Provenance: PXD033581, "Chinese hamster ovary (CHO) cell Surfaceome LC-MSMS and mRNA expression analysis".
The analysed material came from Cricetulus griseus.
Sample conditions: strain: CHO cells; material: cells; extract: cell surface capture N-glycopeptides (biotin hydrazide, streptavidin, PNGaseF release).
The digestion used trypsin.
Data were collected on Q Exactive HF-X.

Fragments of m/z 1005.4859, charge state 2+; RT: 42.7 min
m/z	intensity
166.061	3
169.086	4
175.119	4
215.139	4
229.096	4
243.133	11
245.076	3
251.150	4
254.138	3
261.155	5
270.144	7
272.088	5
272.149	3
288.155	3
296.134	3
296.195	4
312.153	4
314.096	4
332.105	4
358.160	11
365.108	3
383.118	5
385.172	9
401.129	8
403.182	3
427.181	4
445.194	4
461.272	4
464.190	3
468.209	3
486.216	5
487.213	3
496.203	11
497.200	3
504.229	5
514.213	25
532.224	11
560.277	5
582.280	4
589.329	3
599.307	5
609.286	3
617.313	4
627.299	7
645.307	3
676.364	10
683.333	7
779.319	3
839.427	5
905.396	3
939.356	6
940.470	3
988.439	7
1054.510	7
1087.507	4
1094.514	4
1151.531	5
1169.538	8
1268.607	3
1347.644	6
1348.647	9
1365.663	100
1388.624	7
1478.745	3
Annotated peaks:
m/z 261.155: y2
m/z 461.272: y4
m/z 589.329: y5
m/z 676.364: y6
m/z 839.427: y7
m/z 940.470: y8
m/z 1054.510: y9
m/z 1169.538: y10
m/z 1268.607: y11
m/z 1365.663: y12
m/z 683.333: y12++
m/z 1478.745: y13
m/z 243.133: b2
m/z 358.160: b3
m/z 445.194: b4
m/z 532.224: b5
m/z 645.307: b6
m/z 1151.531: y10-H2O
m/z 1347.644: y12-H2O
m/z 1348.647: y12-NH3
m/z 427.181: b4-H2O
m/z 514.213: b5-H2O
m/z 627.299: b6-H2O
m/z 215.139: a2
m/z 504.229: a5
m/z 617.313: a6
m/z 245.076: int(EN(deam))
m/z 270.144: int(SSI-H2O)
m/z 288.155: int(SSI)
m/z 312.153: int(PVN(deam))
m/z 403.182: int(N(deam)SSI)
Best candidate: IEN(deam)SSIPVN(deam)NTYSQTVNK [probable]
Chemical formula: C85H136N22O34; Error: -0.8 ppm; Residues the ladder does not order: I1-E2, T15-V16, N17-K18